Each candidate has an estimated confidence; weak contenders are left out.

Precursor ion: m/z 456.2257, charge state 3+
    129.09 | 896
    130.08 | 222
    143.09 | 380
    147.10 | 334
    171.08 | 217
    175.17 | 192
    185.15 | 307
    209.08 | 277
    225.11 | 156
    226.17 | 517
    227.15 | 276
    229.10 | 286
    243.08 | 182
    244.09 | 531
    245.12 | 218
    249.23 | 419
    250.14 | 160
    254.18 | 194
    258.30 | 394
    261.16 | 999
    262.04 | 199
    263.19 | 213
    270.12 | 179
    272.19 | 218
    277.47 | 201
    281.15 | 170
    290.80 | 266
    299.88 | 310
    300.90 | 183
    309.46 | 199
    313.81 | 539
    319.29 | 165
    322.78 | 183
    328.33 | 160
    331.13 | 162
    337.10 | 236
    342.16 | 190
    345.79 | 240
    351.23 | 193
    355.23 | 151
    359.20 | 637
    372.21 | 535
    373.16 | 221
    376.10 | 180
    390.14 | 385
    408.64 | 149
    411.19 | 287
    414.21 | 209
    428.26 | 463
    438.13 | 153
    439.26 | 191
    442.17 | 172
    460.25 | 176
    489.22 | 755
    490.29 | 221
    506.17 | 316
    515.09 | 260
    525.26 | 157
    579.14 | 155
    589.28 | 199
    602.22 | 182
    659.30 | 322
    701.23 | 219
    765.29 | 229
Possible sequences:
  SRDM[Oxidation]TTGIVENK (confident, 99%)
Modifications: oxidation on M4
Formula: C54H95N17O22S
Mass error: -0.4 ppm
Share of listed intensity explained: 34%
Bonds covered: 9 of 11
Protein's organism: Rattus norvegicus
Precursor neutral mass: 1365.655 Da
Residues whose order the peaks leave open: S1-R2
Annotation:
- y1-H2O, 129.09
- y1, 147.10
- y2-H2O, 243.08
- b2, 244.09
- y2, 261.16
- a3, 331.13
- b6-H2O(2+), 345.79
- b3, 359.20
- y3, 390.14
- y4, 489.22
- y4 13C, 490.29
- b4, 506.17
- y6, 659.30
- b7, 765.29

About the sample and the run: Taxonomy: Rattus norvegicus. Conditions of this sample: strain: Sprague Dawley; material: ventral tegmental area tissue; extract: RIPA lysate, SDS-PAGE in-gel trypsin digest. Instrument: Orbitrap Fusion Lumos. Fragments were measured at unit resolution, so match them within 0.5 m/z.